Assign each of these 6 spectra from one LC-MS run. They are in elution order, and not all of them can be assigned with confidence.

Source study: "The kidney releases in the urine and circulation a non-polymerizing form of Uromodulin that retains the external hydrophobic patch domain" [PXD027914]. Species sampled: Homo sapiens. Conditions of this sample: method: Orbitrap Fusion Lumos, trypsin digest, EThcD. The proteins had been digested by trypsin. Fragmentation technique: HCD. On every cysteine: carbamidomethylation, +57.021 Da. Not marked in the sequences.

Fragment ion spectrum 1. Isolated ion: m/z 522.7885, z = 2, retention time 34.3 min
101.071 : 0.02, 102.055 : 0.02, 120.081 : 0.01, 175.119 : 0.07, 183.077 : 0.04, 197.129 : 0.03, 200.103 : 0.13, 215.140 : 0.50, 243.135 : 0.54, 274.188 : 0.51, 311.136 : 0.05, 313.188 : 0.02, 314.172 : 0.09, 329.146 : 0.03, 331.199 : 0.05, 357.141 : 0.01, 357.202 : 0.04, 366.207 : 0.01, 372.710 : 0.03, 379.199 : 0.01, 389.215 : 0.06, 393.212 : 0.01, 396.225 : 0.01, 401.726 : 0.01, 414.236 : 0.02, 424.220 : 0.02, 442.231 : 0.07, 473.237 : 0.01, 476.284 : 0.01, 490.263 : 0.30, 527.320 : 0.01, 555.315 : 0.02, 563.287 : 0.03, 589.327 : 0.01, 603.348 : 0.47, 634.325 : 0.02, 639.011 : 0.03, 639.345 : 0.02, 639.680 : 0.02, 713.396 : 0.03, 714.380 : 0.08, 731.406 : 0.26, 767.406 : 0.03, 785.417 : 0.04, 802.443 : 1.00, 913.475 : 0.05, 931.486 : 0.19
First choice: LEAQITDVR (almost certain)
Peak annotations: 802.443 (y7); 243.135 (b2); 274.188 (y2); 215.140 (a2); 603.348 (y5); 490.263 (y4); 731.406 (y6); 931.486 (y8); 200.103 (internal AQ); 314.172 (b3); 714.380 (y6-NH3); 442.231 (b4); 175.119 (y1); 389.215 (y3); 311.136 (internal EAQ-H2O); 913.475 (y8-H2O); 357.202 (y6-H2O++); 785.417 (y7-NH3); 329.146 (internal EAQ); 713.396 (y6-H2O); 313.188 (internal AQI); 414.236 (a4); 101.071 (immonium Q); 102.055 (immonium E); 555.315 (b5); 424.220 (b4-H2O); 393.212 (y7-NH3++); 401.726 (y7++); 527.320 (a5); 366.207 (y6++); 473.237 (y4-NH3)

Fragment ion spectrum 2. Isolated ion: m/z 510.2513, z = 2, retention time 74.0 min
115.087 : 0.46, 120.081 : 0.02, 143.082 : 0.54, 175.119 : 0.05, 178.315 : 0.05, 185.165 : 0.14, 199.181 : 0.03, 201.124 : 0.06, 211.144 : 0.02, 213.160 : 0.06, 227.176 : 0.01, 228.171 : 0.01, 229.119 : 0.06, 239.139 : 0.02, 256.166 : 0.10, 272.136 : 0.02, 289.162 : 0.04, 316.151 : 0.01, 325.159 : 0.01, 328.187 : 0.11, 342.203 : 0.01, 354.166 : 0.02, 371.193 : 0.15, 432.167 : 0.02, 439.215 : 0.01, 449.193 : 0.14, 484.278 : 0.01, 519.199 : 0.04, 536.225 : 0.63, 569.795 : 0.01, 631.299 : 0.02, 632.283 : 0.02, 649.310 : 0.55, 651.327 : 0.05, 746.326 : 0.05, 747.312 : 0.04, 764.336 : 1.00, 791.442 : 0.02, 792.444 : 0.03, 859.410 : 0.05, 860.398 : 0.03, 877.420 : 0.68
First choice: (carb)-VLDLSCNR (highly likely)
Peak annotations: 764.336 (y6); 877.420 (y7); 536.225 (y4); 649.310 (y5); 143.082 (b1); 115.087 (a1); 371.193 (b3); 449.193 (y3); 256.166 (b2); 229.119 (internal LD); 201.124 (internal LS); 746.326 (y6-H2O); 859.410 (y7-H2O); 175.119 (y1); 747.312 (y6-NH3); 289.162 (y2); 519.199 (y4-NH3); 860.398 (y7-NH3); 272.136 (y2-NH3); 432.167 (y3-NH3); 632.283 (y5-NH3); 631.299 (y5-H2O); 228.171 (a2); 484.278 (b4); 342.203 (internal LDL); 325.159 (y5++); 316.151 (y5-H2O++); 439.215 (y7++)

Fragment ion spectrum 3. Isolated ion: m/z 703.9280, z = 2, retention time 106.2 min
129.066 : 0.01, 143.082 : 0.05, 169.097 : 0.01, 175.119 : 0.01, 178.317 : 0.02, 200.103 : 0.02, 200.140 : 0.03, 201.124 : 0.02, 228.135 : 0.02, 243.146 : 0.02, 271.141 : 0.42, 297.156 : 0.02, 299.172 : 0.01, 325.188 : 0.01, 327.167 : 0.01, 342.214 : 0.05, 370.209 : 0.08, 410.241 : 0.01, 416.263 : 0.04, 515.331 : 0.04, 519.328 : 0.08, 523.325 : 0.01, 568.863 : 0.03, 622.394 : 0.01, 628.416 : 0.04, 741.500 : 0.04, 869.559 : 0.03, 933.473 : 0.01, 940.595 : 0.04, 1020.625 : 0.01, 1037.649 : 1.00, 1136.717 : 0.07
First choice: AAQVPAQLLVGALR (almost certain)
Peak annotations: 1037.649 (y10); 271.141 (b3); 370.209 (b4); 519.328 (y10++); 1136.717 (y11); 143.082 (b2); 342.214 (y3-NH3); 416.263 (y4); 628.416 (y6); 940.595 (y9); 741.500 (y7); 515.331 (y5); 869.559 (y8); 200.140 (internal QV-CO); 568.863 (y11++); 297.156 (internal PAQ); 228.135 (internal QV); 200.103 (internal AQ); 243.146 (a3); 410.241 (internal PAQL); 129.066 (internal GA); 523.325 (internal PAQLL); 1020.625 (y10-NH3); 175.119 (y1); 325.188 (internal QVP); 622.394 (internal PAQLLV); 299.172 (internal AQV); 169.097 (internal PA)

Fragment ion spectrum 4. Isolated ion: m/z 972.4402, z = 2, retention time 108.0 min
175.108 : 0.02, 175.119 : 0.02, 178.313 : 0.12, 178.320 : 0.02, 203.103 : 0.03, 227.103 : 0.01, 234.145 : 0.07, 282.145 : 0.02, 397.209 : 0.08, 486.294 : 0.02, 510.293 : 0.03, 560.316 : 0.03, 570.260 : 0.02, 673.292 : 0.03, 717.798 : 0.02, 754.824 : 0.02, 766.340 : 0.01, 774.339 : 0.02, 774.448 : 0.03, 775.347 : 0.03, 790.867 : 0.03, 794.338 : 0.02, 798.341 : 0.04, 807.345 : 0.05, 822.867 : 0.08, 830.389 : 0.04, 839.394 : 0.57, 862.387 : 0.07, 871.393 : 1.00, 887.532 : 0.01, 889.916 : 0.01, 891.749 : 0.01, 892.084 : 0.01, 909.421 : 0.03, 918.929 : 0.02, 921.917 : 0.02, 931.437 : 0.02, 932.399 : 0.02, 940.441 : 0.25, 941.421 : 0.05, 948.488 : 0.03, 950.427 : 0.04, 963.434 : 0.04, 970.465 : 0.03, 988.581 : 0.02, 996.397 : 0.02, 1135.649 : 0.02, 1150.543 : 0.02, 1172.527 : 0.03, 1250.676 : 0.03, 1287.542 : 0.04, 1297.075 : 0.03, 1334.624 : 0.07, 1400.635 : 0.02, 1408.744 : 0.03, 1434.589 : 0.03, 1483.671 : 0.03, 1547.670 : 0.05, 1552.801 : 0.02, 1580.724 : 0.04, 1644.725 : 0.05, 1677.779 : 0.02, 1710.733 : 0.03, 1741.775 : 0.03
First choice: TTPPM(ox)LDSDGSFFLYSK, carrying a sodium ion in place of a proton (+21.982 Da) at an undetermined site (highly likely)
Peak annotations: 871.393 (y15++); 839.394 (y15-CH4SO++); 940.441 (p-CH4SO++); 822.867 (y14++); 397.209 (b4); 862.387 (y15-H2O++); 234.145 (y2); 1547.670 (b14); 1644.725 (y14); 963.434 (p-H2O++); 1580.724 (y14-CH4SO); 790.867 (y14-CH4SO++); 1741.775 (y15); 948.488 (y8); 1434.589 (b13); 1710.733 (b15); 1483.671 (y13-CH4SO); 510.293 (y4); 203.103 (b2); 932.399 (b9-CH4SO); 996.397 (b9); 1150.543 (y10); 921.917 (y16++); 1400.635 (y12); 774.339 (y13++); 175.108 (a2); 1677.779 (y15-CH4SO); 282.145 (b3-H2O); 794.338 (b7); 889.916 (y16-CH4SO++); 766.340 (a7)

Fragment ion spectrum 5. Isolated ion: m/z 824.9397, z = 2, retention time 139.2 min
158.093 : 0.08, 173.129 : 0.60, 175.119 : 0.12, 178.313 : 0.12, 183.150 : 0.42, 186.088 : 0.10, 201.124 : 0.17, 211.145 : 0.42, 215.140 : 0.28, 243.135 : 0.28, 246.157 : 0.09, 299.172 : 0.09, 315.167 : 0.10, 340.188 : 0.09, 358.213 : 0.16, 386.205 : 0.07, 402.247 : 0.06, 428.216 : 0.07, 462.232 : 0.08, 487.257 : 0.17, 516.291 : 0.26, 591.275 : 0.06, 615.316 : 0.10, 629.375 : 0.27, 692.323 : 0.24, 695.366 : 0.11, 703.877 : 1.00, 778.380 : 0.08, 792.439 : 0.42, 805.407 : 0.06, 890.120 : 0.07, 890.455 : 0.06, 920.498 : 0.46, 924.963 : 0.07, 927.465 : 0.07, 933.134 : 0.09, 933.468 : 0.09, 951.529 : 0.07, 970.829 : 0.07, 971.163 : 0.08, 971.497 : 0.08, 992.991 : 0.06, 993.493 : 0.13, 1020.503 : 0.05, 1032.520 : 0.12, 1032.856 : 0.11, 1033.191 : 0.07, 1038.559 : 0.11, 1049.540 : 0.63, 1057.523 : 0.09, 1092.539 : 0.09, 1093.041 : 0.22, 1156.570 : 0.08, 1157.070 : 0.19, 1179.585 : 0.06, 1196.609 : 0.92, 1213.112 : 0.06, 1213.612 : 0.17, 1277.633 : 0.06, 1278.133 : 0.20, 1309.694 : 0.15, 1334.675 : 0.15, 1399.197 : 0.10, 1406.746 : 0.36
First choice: LEPLFEQYINNLR (almost certain)
Peak annotations: 703.877 (y11++); 1196.609 (y9); 1049.540 (y8); 920.498 (y7); 211.145 (internal PL); 183.150 (internal PL-CO); 792.439 (y6); 1406.746 (y11); 215.140 (a2); 243.135 (b2); 629.375 (y5); 516.291 (y4); 487.257 (internal EPLF); 358.213 (internal PLF); 1309.694 (y10); 1032.520 (y8-NH3); 175.119 (y1); 695.366 (y11-NH3++); 615.316 (internal PLFEQ); 340.188 (b3); 158.093 (y1-NH3); 778.380 (internal PLFEQY); 402.247 (y3); 1179.585 (y9-NH3); 1020.503 (b8)

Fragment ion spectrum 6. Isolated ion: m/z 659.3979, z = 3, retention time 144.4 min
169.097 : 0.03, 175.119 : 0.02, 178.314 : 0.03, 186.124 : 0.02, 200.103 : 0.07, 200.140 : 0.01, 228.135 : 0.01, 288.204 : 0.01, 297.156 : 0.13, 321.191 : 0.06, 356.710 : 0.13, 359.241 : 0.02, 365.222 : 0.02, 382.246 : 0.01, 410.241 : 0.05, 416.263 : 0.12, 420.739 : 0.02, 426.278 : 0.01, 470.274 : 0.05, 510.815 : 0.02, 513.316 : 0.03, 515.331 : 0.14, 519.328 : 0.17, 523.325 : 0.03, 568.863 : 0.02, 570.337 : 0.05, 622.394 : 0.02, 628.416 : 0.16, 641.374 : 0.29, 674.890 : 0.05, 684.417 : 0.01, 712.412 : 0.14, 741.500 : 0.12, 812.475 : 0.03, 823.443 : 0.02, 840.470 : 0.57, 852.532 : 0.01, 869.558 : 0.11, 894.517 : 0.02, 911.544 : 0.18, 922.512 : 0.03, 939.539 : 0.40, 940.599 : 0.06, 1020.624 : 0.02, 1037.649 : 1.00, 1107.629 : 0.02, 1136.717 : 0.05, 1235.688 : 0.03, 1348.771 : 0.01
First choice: (carb)-RLTVGAAQVPAQLLVGALR (more likely than not)
Peak annotations: 1037.649 (y10); 840.470 (b8); 939.539 (b9); 641.374 (b6); 911.544 (a9); 519.328 (y10++); 628.416 (y6); 712.412 (b7); 515.331 (y5); 356.710 (b7++); 297.156 (internal PAQ); 416.263 (y4); 741.500 (y7); 869.558 (y8); 200.103 (internal AQ); 940.599 (y9); 321.191 (b6++); 570.337 (b5); 410.241 (internal PAQL); 1136.717 (y11); 470.274 (b9++); 674.890 (b13++); 523.325 (internal PAQLL); 812.475 (a8); 169.097 (internal PA); 1235.688 (b12); 513.316 (b4); 922.512 (b9-NH3); 420.739 (b8++); 568.863 (y11++); 622.394 (internal PAQLLV); 175.119 (y1); 823.443 (b8-NH3); 359.241 (y3); 1107.629 (b11); 1020.624 (y10-NH3); 510.815 (y10-NH3++); 288.204 (y2); 852.532 (y8-NH3); 200.140 (internal QV-CO); 684.417 (a7); 1348.771 (b13); 228.135 (internal QV)